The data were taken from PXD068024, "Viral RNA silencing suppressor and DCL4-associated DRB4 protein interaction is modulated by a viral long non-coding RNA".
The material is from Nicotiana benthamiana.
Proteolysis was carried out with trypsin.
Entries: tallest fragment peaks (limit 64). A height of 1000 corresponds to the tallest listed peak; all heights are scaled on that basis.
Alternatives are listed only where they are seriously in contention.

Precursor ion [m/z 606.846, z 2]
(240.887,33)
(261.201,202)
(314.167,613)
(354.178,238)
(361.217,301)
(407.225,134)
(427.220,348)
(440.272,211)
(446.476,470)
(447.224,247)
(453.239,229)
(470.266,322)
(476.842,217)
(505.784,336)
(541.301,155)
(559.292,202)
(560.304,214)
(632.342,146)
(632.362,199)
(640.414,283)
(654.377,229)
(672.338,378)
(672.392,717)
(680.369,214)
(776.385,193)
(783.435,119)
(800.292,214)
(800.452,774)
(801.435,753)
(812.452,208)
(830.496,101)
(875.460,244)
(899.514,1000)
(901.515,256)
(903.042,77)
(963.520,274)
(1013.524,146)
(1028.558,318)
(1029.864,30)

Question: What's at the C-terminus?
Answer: K (lysine).

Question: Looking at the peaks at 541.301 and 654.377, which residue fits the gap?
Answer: Measured gap 113.076 versus residue mass 113.084: a match to leucine or isoleucine (L/I).

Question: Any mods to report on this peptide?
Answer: No, none to report.

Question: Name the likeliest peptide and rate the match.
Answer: ALEVQILDPSK (prob. 99%)

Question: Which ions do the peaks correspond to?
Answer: 314.167 b3, 505.784 y9-18^2+, 541.301 b5, 654.377 b6, 672.392 y6, 783.435 y7-17, 800.452 y7, 899.514 y8, 1028.558 y9